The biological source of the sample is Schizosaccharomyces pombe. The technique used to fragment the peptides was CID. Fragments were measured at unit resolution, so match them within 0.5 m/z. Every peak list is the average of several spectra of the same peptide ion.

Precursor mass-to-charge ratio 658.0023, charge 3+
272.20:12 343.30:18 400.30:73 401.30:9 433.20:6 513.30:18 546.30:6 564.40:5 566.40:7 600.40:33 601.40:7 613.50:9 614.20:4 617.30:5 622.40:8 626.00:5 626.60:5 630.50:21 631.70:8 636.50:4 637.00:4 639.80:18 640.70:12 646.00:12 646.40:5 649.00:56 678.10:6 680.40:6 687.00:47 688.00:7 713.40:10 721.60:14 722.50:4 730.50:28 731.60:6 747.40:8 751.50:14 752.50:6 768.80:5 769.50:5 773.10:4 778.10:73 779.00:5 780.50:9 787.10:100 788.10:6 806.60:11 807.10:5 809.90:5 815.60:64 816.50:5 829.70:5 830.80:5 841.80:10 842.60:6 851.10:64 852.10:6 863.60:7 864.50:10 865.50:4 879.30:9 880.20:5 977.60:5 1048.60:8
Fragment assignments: 272.20 is y2 +PR | 343.30 is y3 +A | 400.30 is y4 +G | 513.30 is y5 +L | 600.40 is y6 +S | 713.40 is y7 +L | 613.50 is y12++ | 747.40 is b6 | 566.40 is b10++ | 630.50 is b11++ +Q | 687.00 is b12++ +L | 730.50 is b13++ +S | 787.10 is b14++ +L | 815.60 is b15++ +G | 851.10 is b16++ +A | 721.60 is b13-H2O++ | 778.10 is b14-H2O++ | 806.60 is b15-H2O++ | 401.30 is y4 iso1 | 601.40 is y6 iso1
Top hit: YFGHLEPSAEQLSLGAPR
How sure: 99%
Calculated mass: 1970.9850 Da; Intensity explained: 65%; Cleavages seen: 8 of 17